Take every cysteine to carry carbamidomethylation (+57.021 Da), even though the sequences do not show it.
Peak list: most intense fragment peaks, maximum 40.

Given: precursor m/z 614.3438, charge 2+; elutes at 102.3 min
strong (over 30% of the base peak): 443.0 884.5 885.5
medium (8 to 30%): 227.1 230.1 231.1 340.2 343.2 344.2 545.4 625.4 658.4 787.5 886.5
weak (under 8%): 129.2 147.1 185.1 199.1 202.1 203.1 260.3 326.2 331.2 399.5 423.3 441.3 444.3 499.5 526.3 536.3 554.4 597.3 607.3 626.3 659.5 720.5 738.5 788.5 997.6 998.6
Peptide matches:
1. N(+0.98)DIPEITLALK, 0.95
Modified residues: deamidation on N1
Calculated mass: 1226.6758 Da
Matched intensity: 70%
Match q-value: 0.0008
Neutral mass: 1226.673 Da
Residues the ladder does not order: N1-D2
Peak annotations:
147.1,y1
260.3,y2
331.2,y3
444.3,y4
545.4,y5
658.4,y6
787.5,y7
884.5,y8
443.0,y8 2+
997.6,y9
499.5,y9 2+
231.1,b2
441.3,b4
129.2,y1-H2O
326.2,b3-H2O
423.3,b4-H2O
203.1,a2
659.5,y6 isotope
788.5,y7 isotope
885.5,y8 isotope

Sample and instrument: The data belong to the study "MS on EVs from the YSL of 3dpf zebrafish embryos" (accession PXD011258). The sample was prepared from Danio rerio. Sample details: material: extracellular vesicles. The protease used was trypsin. Instrument: LTQ Orbitrap, HCD. Fragment m/z values are accurate only to about 0.5.